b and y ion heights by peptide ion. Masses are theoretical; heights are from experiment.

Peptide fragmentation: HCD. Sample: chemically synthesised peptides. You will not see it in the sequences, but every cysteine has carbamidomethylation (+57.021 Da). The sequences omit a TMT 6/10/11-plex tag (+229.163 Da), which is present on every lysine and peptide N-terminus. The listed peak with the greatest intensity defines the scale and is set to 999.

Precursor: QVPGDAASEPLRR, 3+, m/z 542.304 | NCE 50
175.119 569 y1
271.182 160 y4^2
358.229 999 b1
379.219 10 y6^2
414.738 10 y7^2
444.304 10 y3
450.257 50 y8^2
457.297 649 b2
541.357 70 y4
584.807 20 y11^2
611.371 60 b4
726.398 370 b5
757.432 20 y6
797.435 60 b6
899.506 10 y8

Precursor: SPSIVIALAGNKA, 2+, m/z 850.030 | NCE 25
317.202 999 b1
614.371 470 b4
618.377 669 y4
689.414 490 y5
691.932 270 y12^2
713.440 290 b5
802.498 220 y6
805.506 919 b12^2
826.524 500 b6
873.536 370 y7
897.561 300 b7
986.620 539 y8
1010.645 290 b8
1081.682 360 b9
1085.688 220 y9
1382.857 519 y12

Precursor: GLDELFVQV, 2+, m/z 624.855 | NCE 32
118.086 20 y1
246.145 170 y2
345.213 50 y3
400.276 20 b2
492.282 10 y4
515.303 110 b3
644.345 340 b4
757.429 859 b5
904.498 999 b6
1003.566 290 b7
1131.625 20 b8

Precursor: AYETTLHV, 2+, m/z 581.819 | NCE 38
118.086 10 y1
255.145 959 y2
301.207 200 b1
368.229 60 y3
464.271 140 b2
523.279 60 b7^2
593.313 310 b3
694.361 380 b4
795.409 999 b5
908.493 450 b6

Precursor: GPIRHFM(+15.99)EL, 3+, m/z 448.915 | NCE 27
132.102 366 y1
261.145 56 y2
287.192 42 b1
327.218 239 b4^2
395.748 999 b5^2
408.180 99 y3
469.282 985 b6^2
542.800 901 b7^2
555.248 28 y4
607.321 873 b8^2
653.430 28 b4

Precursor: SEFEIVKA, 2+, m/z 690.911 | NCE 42
317.202 290 b1
446.245 539 b2
447.313 450 y2
546.381 330 y3
593.313 240 b3
646.387 50 b7^2
659.465 160 y4
722.356 999 b4
788.508 80 y5
835.440 470 b5
934.508 220 b6
1064.619 40 y7

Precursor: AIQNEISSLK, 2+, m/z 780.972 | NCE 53
301.207 999 b1
376.276 120 y1
414.291 230 b2
489.360 30 y2
542.350 120 b3
576.392 20 y3
656.393 80 b4
663.424 20 y4
785.435 40 b5

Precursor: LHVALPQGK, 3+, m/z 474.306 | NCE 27
240.660 30 b2^2
281.182 30 y3^2
290.194 200 b3^2
325.713 679 b4^2
329.708 999 y4^2
343.254 10 b1
376.276 20 y1
382.255 160 b5^2
386.250 80 y5^2
430.781 10 b6^2
433.297 230 y2
480.313 120 b2
494.811 10 b7^2
561.356 110 y3
579.382 60 b3
650.419 250 b4
658.409 430 y4
763.503 280 b5
771.493 20 y5

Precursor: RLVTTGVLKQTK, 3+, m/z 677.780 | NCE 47
376.276 999 y1
386.271 799 b1
429.274 90 b6^2
477.323 649 y2
478.808 70 b7^2
481.824 120 y4^2
499.355 120 b2
535.350 100 b8^2
598.424 70 b3
605.382 480 y3
713.979 150 b9^2
717.458 100 y9^2
766.992 80 y10^2
778.008 70 b10^2
823.534 110 y11^2
857.541 160 b6
956.609 100 b7
1069.693 130 b8
1646.062 90 y11

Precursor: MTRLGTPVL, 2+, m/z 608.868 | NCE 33
132.102 60 y1
231.170 100 y2
328.223 609 y3
361.211 150 b1
366.225 50 b4^2
394.736 70 b5^2
429.271 30 y4
445.260 330 b6^2
493.786 200 b7^2
543.321 999 b8^2
599.376 10 y6
618.359 40 b3
755.477 20 y7
788.465 20 b5
856.525 100 y8
889.513 90 b6
1085.634 20 b8